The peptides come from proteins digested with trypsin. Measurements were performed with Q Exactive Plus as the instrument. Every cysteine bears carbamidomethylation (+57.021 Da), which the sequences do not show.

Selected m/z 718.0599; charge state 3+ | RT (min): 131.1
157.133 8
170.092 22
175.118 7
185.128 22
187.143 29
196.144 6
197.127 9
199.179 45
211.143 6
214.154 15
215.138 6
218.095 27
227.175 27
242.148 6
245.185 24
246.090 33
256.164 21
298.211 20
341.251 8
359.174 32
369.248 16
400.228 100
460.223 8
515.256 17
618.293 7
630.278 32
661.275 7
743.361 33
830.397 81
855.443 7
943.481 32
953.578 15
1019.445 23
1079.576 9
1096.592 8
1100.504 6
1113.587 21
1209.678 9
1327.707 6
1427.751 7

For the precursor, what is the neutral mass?
(m/z − 1.00728) × 3 = 2151.158 Da.

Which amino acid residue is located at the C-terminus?
R = arginine.

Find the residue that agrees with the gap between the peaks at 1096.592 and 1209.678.
Delta = 113.086; match: leucine or isoleucine (L/I) (residue mass 113.084).

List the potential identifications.
QLSGPDKVTIGLLSLDDPQR, probability 99%

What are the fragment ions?
175.118 y1, 400.228 y3, 515.256 y4, 630.278 y5, 743.361 y6, 830.397 y7, 943.481 y8, 1113.587 y10, 1327.707 y12, 242.148 b2, 1096.592 b11, 1209.678 b12, 1079.576 b11-NH3, 214.154 a2, 187.143 internal-TI-CO, 197.127 internal-TI-H2O, 199.179 internal-LL-CO, 215.138 internal-TI, 227.175 internal-LL

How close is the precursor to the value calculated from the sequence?
Error +2.0 ppm vs. calculated m/z 718.0585.

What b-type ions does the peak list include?
b2, b11 and b12.

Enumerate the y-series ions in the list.
y1, y3, y4, y5, y6, y7, y8, y10 and y12.

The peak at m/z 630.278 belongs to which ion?
m/z 630.278 is y5: the last 5 residues (DDPQR), charge 1+.